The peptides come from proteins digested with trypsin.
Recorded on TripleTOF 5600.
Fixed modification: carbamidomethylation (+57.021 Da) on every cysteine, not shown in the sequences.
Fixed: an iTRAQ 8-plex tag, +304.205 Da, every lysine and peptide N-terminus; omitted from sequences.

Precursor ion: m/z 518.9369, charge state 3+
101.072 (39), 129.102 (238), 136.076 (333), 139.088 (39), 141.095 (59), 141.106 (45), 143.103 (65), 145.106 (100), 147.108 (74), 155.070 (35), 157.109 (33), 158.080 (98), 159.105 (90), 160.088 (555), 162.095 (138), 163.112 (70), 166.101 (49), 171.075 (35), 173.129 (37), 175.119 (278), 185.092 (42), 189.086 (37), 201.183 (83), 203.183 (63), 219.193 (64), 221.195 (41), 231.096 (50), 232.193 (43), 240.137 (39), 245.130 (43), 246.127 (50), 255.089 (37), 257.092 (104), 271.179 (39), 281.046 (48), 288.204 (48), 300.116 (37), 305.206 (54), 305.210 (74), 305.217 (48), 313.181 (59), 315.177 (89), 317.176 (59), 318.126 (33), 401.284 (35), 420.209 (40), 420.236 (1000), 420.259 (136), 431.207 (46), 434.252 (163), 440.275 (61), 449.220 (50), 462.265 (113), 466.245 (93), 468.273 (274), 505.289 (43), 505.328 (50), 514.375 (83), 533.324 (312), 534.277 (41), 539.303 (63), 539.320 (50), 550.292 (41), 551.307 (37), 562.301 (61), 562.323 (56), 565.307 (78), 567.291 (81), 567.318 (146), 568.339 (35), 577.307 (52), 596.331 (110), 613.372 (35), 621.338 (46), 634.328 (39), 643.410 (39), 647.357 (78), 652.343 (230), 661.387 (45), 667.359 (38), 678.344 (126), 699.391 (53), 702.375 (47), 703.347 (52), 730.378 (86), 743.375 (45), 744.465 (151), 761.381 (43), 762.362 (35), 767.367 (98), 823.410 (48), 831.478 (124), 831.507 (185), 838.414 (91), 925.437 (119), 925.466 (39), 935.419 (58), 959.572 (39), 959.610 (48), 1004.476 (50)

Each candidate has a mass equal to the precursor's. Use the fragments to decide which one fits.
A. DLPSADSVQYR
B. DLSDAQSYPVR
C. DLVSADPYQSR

DLPSADSVQYR, option A. The number of matched b and y ions is 9 for A, 4 for B and 3 for C.

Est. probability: 0.99
Interpreted peaks:
mz,ion
420.236,b1
136.076,immonium Y
533.324,b2
175.119,y1
652.343,y5
925.437,y8
767.367,y6
466.245,y3
838.414,y7
565.307,y4
699.391,b4-H2O
449.220,y3-NH3
505.328,a2
1004.476,y9-H2O
101.072,immonium Q
634.328,y5-H2O
157.109,y1-H2O